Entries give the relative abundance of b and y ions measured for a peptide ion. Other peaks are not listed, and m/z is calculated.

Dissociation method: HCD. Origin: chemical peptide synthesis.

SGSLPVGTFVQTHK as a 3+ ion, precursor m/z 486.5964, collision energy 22
145.061 7.0 <b_2>
232.093 11.0 <b_3>
345.177 3.0 <b_4>
459.246 3.0 <y_8++>
508.780 2.0 <y_9++>
513.278 2.0 <y_4>
557.306 100.0 <y_10++>
612.346 2.0 <y_5>
613.848 11.0 <y_11++>
657.364 13.0 <y_12++>
685.875 7.0 <y_13++>
759.415 2.0 <y_6>
917.484 6.0 <y_8>
1113.605 1.0 <y_10>

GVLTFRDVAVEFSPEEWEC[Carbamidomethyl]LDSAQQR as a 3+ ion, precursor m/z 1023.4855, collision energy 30
157.097 3.0 <b_2>
175.119 21.0 <y_1>
270.181 4.0 <b_3>
303.178 23.0 <y_2>
431.236 31.0 <y_3>
480.269 4.0 <b_9++>
502.273 25.0 <y_4>
529.803 5.0 <b_10++>
589.305 93.0 <y_5>
594.325 5.0 <b_11++>
704.332 92.0 <y_6>
789.425 7.0 <b_7>
817.416 42.0 <y_7>
824.357 34.0 <y_13++>
888.494 19.0 <b_8>
959.531 48.0 <b_9>
977.447 100.0 <y_8>
1058.599 65.0 <b_10>
1106.490 68.0 <y_9>
1187.642 60.0 <b_11>
1292.569 48.0 <y_10>
1334.710 29.0 <b_12>
1421.742 51.0 <b_13>
1647.707 21.0 <y_13>

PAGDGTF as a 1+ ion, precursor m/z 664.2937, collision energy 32
169.097 31.0 <b_2>
226.119 42.0 <b_3>
267.134 12.0 <y_2>
341.146 100.0 <b_4>
398.167 19.0 <b_5>
499.215 27.0 <b_6>
567.241 15.0 <y_6>

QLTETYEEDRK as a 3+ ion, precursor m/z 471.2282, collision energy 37
147.113 10.1 <y_1>
152.111 13.0 <y_2++>
209.624 2.9 <y_3++>
242.150 5.8 <b_2>
303.214 44.9 <y_2>
338.667 5.8 <y_5++>
418.241 31.9 <y_3>
420.198 14.5 <y_6++>
470.722 10.1 <y_7++>
547.283 65.2 <y_4>
676.326 100.0 <y_5>
839.389 44.9 <y_6>
940.437 37.7 <y_7>
1069.480 2.9 <y_8>

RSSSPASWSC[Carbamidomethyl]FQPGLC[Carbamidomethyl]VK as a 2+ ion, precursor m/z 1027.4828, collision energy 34
147.113 20.0 <y_1>
244.140 5.0 <b_2>
246.181 16.0 <y_2>
406.212 51.0 <y_3>
418.204 15.0 <b_4>
519.296 10.0 <y_4>
576.317 7.0 <y_5>
586.294 13.0 <b_6>
673.370 100.0 <y_6>
691.301 4.0 <b_12++>
859.406 16.0 <b_8>
946.438 14.0 <b_9>
948.497 5.0 <y_8>
1106.468 15.0 <b_10>
1253.537 21.0 <b_11>
1381.595 83.0 <b_12>
1535.670 11.0 <b_14>
1648.754 13.0 <b_15>

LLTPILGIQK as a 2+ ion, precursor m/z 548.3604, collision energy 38
147.113 16.0 <y_1>
227.175 100.0 <b_2>
275.171 31.0 <y_2>
328.223 13.0 <b_3>
336.226 1.0 <y_6++>
384.753 31.0 <y_7++>
388.255 13.0 <y_3>
425.276 7.0 <b_4>
435.276 6.0 <y_8++>
445.277 63.0 <y_4>
558.361 87.0 <y_5>
671.445 32.0 <y_6>
768.498 81.0 <y_7>
869.545 28.0 <y_8>
982.630 3.0 <y_9>